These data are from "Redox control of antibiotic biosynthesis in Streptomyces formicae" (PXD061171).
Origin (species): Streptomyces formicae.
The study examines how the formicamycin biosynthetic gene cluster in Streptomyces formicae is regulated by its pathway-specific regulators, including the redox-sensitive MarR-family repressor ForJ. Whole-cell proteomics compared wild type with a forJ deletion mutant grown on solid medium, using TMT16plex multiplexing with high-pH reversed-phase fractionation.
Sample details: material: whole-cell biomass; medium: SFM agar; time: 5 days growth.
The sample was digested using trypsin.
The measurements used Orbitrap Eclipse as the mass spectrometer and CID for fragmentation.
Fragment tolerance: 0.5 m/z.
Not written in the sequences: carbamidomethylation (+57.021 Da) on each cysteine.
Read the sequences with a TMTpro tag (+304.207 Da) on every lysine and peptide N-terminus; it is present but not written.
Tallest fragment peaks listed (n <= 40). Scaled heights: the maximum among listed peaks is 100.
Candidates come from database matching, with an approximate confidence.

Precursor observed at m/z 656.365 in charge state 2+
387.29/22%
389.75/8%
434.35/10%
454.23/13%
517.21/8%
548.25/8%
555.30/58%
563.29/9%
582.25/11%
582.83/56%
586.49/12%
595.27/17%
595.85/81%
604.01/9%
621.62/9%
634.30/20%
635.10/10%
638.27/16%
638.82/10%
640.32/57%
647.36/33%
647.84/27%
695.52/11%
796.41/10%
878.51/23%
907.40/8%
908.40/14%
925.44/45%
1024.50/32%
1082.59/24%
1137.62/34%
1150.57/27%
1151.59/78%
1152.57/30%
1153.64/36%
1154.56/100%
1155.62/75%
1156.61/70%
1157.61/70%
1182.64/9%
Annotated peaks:
ion	m/z
y3	387.29
y7	878.51
b1	434.35
b2	548.25
b3	695.52
b4	796.41
b5	925.44
b6	1024.50
b7	1137.62
b4-H2O++	389.75
b5-H2O	907.40
b5-NH3	908.40
precursor-H2O++	647.36
Suggested sequence: ENFTEVLR
Match probability: 0.99
Mods: only the fixed ones
Molecular formula: C52[13C]7H95N13[15N]2O18
Bond coverage: 7 of 7
Source protein: Transcriptional regulator, TetR family (KY5_2473, A0A291Q6Y8)
Location: 124-131
Species: Streptomyces formicae
Residues whose order the peaks leave open: none